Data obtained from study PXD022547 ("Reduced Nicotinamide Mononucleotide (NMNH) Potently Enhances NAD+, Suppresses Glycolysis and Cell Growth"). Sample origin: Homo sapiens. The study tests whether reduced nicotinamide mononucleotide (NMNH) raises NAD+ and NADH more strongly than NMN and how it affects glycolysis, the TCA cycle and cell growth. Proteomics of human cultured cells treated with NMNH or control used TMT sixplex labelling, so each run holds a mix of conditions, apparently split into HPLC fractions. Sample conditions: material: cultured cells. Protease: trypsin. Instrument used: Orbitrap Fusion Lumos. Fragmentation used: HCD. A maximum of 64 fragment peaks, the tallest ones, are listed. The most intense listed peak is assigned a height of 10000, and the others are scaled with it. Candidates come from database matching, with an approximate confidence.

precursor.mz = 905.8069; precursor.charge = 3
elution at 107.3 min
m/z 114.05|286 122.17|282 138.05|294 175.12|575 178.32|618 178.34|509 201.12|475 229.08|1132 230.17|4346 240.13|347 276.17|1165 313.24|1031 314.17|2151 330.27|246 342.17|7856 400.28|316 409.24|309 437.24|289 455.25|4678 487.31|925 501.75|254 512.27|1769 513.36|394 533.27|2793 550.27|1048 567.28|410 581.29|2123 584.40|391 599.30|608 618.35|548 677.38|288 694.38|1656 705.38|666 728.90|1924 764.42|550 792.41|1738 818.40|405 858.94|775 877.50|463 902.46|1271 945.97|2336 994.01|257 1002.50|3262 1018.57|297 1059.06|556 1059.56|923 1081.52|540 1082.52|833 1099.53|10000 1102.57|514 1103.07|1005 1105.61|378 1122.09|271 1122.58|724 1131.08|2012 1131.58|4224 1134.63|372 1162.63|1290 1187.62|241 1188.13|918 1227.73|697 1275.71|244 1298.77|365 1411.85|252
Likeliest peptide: [+42.0106]-ADLLGSILSSMEK[+229.1629]PPSLGDQETR
Assignment confidence: firm, 99%
Mods: acetylation on the N-terminus and a TMT 6/10/11-plex tag on K13; Molecular formula: C113[13C]4H196N29[15N]O41S; Explained intensity: 80%; Bonds covered: 16 of 22; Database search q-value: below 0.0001; Measured neutral mass: 2714.399 Da; Residues the ladder does not order: M11-E12, P15-S16, L17-D19, Q20-E21
Explained peaks: {"y1": 175.12, "y2": 276.17, "y4": 533.27, "y7": 818.40, "y9^2+": 501.75, "y10": 1099.53, "y10^2+": 550.27, "y11^2+": 728.90, "y13^2+": 858.94, "y14^2+": 902.46, "y15^2+": 945.97, "y17^2+": 1059.06, "y18^2+": 1102.57, "y19^2+": 1131.08, "y20^2+": 1187.62, "b1": 114.05, "b2": 229.08, "b3": 342.17, "b4": 455.25, "b5": 512.27, "b6": 599.30, "y10-18": 1081.52, "y10-17": 1082.52, "y16-17^2+": 994.01, "y19-18^2+": 1122.09, "y19-17^2+": 1122.58, "b4-18": 437.24, "b6-18": 581.29, "b7-18": 694.38, "a3": 314.17, "internal-SI": 201.12, "internal-EK[+229.1629]": 487.31, "internal-PPSLGD": 567.28, "internal-MEK[+229.1629]": 618.35, "internal-SMEK[+229.1629]": 705.38, "intact tag": 230.17, "y17^2+ iso1": 1059.56, "y18^2+ iso1": 1103.07, "y19^2+ iso1": 1131.58}